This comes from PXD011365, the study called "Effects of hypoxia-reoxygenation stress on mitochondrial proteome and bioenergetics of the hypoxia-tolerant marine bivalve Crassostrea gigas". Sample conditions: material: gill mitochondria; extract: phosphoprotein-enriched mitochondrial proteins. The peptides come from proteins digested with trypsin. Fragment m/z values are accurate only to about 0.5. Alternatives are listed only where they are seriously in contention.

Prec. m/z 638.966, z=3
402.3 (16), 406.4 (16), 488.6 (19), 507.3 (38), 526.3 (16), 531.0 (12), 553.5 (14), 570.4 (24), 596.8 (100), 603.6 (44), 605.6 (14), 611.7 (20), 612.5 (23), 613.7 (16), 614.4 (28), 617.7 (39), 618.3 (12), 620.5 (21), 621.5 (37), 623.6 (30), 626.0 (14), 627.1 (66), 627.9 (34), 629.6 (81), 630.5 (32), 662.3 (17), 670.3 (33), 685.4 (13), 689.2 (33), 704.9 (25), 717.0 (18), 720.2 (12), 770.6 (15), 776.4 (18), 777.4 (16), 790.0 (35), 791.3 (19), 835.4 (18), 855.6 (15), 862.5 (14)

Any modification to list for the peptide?
Yes - carbamidomethylation on C11 and carbamidomethylation on C14.

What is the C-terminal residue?
R (arginine).

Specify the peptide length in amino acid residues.
16 residues in total.

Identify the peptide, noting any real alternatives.
KLLQMAGIDDC[Carbamidomethyl]YTC[Carbamidomethyl]AR
Assignment confidence: 0.99
Other candidates: none found

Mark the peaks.
  406.4 y3 +C[Carbamidomethyl]AR
  507.3 y4 +T
  670.3 y5 +Y
  531.0 y8^2 +DDC[Carbamidomethyl]
  717.0 y12^2
  614.4 b5
  685.4 b6 +A
  855.6 b8 +GI
  623.6 b11^2 +DDC[Carbamidomethyl]
  704.9 b12^2 +Y
  835.4 b14^2 +TC[Carbamidomethyl]

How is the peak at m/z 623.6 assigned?
The ion at m/z 623.6 is b11^2, corresponding to the first 11 residues (KLLQMAGIDDC), charge 2+.